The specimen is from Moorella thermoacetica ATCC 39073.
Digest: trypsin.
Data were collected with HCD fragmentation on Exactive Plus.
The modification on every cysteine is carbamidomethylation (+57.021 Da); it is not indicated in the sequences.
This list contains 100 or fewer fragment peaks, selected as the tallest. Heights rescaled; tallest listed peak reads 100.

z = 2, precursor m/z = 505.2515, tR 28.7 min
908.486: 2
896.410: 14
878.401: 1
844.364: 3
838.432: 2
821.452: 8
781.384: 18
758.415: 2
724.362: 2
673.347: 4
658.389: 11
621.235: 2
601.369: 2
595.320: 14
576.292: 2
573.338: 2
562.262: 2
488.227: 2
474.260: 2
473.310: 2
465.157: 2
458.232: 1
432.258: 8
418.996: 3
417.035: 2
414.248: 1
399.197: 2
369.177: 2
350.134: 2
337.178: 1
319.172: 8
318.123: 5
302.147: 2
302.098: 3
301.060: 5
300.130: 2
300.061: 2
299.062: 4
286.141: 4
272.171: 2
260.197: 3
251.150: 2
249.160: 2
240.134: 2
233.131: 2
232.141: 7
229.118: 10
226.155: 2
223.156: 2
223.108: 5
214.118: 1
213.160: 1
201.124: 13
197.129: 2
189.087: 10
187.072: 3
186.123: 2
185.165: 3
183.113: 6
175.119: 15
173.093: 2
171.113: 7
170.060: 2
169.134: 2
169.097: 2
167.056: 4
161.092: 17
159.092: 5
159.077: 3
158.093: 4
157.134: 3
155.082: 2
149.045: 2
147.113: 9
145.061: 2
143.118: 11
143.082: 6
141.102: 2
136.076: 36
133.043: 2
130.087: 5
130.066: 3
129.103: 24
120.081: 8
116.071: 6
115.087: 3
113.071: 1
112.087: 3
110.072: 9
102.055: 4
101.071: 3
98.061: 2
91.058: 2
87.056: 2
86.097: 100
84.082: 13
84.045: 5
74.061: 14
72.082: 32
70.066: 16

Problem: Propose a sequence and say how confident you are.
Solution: IDGEYISGR
Confidence: 0.99
Lower-ranked matches: none close

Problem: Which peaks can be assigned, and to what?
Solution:
84.045,immonium E-H2O
86.097,immonium L/I
102.055,immonium E
112.087,immonium R-NH3
136.076,immonium Y
145.061,int. SG
158.093,y1-NH3
159.077,int. GE-CO
175.119,y1
187.072,int. GE
201.124,a2
229.118,b2
232.141,y2
286.141,b3
302.098,int. DGE
302.147,y3-NH3
319.172,y3
350.134,int. GEY
414.248,y4-H2O
432.258,y4
595.320,y5
724.362,y6
781.384,y7
878.401,y8-H2O
896.410,y8

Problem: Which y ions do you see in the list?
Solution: y1, y2, y3, y4, y5, y6, y7 and y8.

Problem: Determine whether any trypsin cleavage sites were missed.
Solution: No, none.

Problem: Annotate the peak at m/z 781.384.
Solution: The ion observed at m/z 781.384 is y7. It represents the last 7 residues (GEYISGR), charge 1+.

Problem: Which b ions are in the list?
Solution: b2 and b3.